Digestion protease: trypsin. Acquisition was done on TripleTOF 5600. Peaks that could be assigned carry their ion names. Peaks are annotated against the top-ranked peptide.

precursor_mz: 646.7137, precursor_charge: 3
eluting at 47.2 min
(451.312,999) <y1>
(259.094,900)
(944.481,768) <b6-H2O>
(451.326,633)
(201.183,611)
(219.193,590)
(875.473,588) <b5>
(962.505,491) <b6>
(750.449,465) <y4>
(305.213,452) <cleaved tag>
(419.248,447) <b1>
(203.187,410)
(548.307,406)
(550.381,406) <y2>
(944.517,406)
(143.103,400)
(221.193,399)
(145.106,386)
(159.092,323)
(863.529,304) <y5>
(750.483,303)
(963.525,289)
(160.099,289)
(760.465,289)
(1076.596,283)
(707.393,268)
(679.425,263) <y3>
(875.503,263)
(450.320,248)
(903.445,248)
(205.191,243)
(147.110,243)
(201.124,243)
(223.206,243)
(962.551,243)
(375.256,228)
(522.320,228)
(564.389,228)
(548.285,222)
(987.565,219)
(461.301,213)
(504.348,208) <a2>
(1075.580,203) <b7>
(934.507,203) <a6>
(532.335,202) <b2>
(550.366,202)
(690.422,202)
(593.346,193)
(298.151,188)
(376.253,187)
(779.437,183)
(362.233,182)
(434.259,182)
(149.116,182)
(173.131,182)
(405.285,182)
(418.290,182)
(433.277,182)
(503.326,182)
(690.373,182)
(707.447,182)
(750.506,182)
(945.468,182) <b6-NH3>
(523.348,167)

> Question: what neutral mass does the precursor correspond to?
1937.119 Da; that is (m/z − 1.00728) times 3.

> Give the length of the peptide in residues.
A total of 12 residues.

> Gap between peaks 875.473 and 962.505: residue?
Here the gap is 87.032, a match for serine (S) with its residue mass of 87.032.

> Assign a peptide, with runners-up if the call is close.
(itraq8)-NLDLDSIIAEVK(itraq8) (99%)

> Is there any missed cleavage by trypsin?
No site was missed.

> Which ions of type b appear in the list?
b1, b2, b5, b6 and b7.

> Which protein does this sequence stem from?
Keratin, type II cytoskeletal 5 (KRT5, P13647, Homo sapiens), residues 332 to 343; it is shared, with other genes numbering 3.

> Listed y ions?
y1, y2, y3, y4 and y5.